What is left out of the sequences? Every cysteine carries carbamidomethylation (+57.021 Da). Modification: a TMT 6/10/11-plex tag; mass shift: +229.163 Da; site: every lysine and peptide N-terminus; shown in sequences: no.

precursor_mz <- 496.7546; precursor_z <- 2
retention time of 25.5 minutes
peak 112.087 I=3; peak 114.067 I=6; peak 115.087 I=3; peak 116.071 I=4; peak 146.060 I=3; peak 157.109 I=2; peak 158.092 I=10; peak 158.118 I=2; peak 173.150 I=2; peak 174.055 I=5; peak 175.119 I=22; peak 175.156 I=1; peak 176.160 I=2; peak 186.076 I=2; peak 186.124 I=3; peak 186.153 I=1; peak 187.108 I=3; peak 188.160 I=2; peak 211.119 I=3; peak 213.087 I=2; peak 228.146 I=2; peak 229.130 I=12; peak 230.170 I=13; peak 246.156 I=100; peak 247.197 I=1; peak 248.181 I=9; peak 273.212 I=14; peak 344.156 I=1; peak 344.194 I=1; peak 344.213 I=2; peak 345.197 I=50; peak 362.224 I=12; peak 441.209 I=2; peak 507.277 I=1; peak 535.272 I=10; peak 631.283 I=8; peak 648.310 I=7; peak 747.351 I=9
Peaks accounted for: 175.12 y1 +R, 246.16 y2 +A, 648.31 y6, 345.20 b1 +D, 747.35 b5, 157.11 y1-H2O, 158.09 y1-NH3, 228.15 y2-H2O, 229.13 y2-NH3, 631.28 y6-NH3, 112.09 R-NH3 immonium, 230.17 whole tag
Proposed sequence: DEMAAAR (prob. 85%)
PTMs: only the fixed ones; Error: -1.3 ppm; Share of listed intensity explained: 71%; Neutral mass: 991.495 Da

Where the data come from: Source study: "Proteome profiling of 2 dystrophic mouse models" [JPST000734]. Sample organism: Mus musculus. Cleavage enzyme: trypsin. Fragmentation by HCD; spectra measured on Q Exactive.